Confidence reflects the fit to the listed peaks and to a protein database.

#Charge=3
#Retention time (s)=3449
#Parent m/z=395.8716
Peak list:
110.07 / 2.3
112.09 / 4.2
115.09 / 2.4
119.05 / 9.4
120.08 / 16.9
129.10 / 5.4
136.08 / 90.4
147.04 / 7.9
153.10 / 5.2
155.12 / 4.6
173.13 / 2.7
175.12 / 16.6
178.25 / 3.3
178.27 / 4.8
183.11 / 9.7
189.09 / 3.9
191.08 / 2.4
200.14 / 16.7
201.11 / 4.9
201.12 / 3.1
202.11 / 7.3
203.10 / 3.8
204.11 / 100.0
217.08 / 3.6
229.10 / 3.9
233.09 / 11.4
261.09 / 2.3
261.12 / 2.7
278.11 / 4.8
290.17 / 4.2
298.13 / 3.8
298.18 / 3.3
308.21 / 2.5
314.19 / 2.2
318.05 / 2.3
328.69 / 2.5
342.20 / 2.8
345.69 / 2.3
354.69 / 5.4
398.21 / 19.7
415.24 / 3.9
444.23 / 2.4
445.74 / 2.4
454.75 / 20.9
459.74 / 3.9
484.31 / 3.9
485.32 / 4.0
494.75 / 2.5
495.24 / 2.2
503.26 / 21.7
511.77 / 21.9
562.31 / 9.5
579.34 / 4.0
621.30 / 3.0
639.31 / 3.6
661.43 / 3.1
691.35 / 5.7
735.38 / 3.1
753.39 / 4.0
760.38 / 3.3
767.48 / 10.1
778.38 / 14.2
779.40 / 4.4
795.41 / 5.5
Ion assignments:
m/z 175.12: y_1
m/z 290.17: y_4^2+
m/z 354.69: y_5^2+
m/z 795.41: y_6
m/z 398.21: y_6^2+
m/z 454.75: y_7^2+
m/z 511.77: y_8^2+
m/z 278.11: b_2
m/z 314.19: y_2-NH3
m/z 415.24: y_3-NH3
m/z 562.31: y_4-NH3
m/z 691.35: y_5-NH3
m/z 345.69: y_5-H2O^2+
m/z 778.38: y_6-NH3
m/z 445.74: y_7-H2O^2+
m/z 503.26: y_8-NH3^2+
m/z 261.09: b_2-NH3
m/z 173.13: int IS-CO
m/z 183.11: int IS-H2O
m/z 189.09: int SE-CO
m/z 201.12: int IS
m/z 217.08: int SE
m/z 112.09: immonium R-NH3
m/z 120.08: immonium F
m/z 136.08: immonium Y
Rank 1: YNISEFTRR
Conf.: 0.99
Also possible: n/a
PTMs: none; Chemical formula: C52H80N16O16; Calculated mass: 1184.5938 Da; Share of listed intensity explained: 52%; Cleavages seen: 6 of 8; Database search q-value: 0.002; Species: Homo sapiens; Order taken from the database: F6-R8

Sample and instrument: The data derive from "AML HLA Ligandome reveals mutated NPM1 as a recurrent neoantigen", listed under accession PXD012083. Origin (species): Homo sapiens. Sample conditions: clinical group: acute myeloid leukemia; extract: HLA-bound peptides (immunoprecipitation). Measurement was carried out with no protease digestion. Tandem mass spectra were obtained by HCD.